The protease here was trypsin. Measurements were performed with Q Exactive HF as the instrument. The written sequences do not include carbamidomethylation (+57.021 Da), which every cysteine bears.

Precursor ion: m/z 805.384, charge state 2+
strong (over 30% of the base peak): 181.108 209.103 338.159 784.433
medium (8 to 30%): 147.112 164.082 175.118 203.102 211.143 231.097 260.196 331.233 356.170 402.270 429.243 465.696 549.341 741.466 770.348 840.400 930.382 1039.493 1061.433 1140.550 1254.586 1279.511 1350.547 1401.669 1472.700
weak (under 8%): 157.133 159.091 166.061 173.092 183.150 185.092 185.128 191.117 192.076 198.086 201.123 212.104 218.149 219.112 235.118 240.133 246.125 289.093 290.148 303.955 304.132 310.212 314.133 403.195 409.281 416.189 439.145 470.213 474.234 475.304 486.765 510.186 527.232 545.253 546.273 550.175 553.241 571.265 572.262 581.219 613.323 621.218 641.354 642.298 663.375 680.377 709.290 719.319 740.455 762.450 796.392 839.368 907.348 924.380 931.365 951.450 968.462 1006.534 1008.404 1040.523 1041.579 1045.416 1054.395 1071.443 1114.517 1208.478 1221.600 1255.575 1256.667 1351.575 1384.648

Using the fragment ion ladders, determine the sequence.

The precursor at m/z 805.384, charge 2+, has a neutral mass of 1608.753 Da.

y fragments, read from the C-terminus, starting with one water and one proton (19.018):
y1 147.112: +128.094 = K
y2 260.196: +113.084 = L/I
y3 331.233: +71.037 = A
y4 402.270: +71.037 = A
y5 549.341: +147.071 = F
y6 680.377: +131.036 = M
y7 840.400: +160.023 = C(+57.02)
y8 968.462: +128.062 = Q
y9 1039.493: +71.031 = A
y10 1140.550: +101.057 = T
y11 1254.586: +114.036 = N
y12 1401.669: +147.083 = F
y13 1472.700: +71.031 = A
End of the y ladder to MH+: 137.06 = H

We read the b series from the N-terminus, starting from a proton (1.007):
b2 209.103: +208.096 = a mass that would fit A + H
b3 356.170: +147.067 = F
b4 470.213: +114.043 = N
b5 571.265: +101.052 = T
b6 642.298: +71.033 = A
b7 770.348: +128.050 = Q
b8 930.382: +160.034 = C(+57.02)
b9 1061.433: +131.051 = M

Spectrum assigned to HAFNTAQCMFAALK (calc. 1608.754 Da). Telling L from I takes more than these masses.

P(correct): 0.99
Labelled peaks: 147.112 is y1; 260.196 is y2; 331.233 is y3; 402.270 is y4; 549.341 is y5; 680.377 is y6; 840.400 is y7; 968.462 is y8; 1039.493 is y9; 1140.550 is y10; 1254.586 is y11; 1401.669 is y12; 1472.700 is y13; 209.103 is b2; 356.170 is b3; 470.213 is b4; 571.265 is b5; 642.298 is b6; 770.348 is b7; 930.382 is b8; 465.696 is b8^2; 1061.433 is b9; 1208.478 is b10; 1279.511 is b11; 1350.547 is b12; 951.450 is y8-17; 1384.648 is y12-17; 338.159 is b3-18; 553.241 is b5-18; 181.108 is a2; 796.392 is prec-18^2; 157.133 is internal AL-28; 173.092 is internal TA; 185.128 is internal AL; 191.117 is internal AF-28; 219.112 is internal AF; 289.093 is internal QC; 290.148 is internal FAA; 439.145 is internal CMF